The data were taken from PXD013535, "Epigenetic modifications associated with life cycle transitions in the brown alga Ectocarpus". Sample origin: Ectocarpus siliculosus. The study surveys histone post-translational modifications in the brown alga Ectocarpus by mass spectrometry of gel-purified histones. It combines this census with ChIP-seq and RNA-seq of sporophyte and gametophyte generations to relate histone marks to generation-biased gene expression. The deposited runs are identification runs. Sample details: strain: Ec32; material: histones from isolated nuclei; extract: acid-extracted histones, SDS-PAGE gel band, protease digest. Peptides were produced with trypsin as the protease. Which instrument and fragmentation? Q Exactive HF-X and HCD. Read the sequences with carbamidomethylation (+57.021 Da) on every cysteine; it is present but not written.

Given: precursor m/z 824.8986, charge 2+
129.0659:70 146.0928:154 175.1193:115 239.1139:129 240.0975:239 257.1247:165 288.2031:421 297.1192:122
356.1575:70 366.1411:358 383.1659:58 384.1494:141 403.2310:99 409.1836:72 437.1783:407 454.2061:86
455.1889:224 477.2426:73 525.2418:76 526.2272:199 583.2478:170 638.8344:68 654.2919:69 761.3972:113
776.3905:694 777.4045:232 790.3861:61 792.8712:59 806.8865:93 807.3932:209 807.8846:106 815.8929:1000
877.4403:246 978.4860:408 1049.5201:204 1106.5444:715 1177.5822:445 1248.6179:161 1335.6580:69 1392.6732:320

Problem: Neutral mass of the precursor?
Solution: The calculation (m/z − 1.00728) × 2 returns 1647.783 Da.

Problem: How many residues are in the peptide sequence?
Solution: 17 residues.

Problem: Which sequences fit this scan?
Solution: QQGSAAGATTPTTSTNR
How sure: 99%

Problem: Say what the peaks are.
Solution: prec-18(2+) = 815.89, y11 = 1106.54, y7 = 776.39, y12 = 1177.58, y9 = 978.49, y15 = 1392.67, y8 = 877.44, b2-17 = 240.10, b5-17 = 455.19, y10 = 1049.52, b6-17 = 526.23, b7-17 = 583.25, b2 = 257.12, y13 = 1248.62, b4-17 = 384.15, b2-18 = 239.11, b3-17 = 297.12, y1 = 175.12, b5-18 = 454.21, b6-18 = 525.24, y4 = 477.24, int. AG = 129.07, y14 = 1335.66, b4-18 = 383.17

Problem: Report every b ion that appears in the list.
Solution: b2.

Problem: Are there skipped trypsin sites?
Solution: Count: 0.

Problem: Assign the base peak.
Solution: That peak, m/z 815.8929, is prec-18(2+): the whole peptide after loss of water.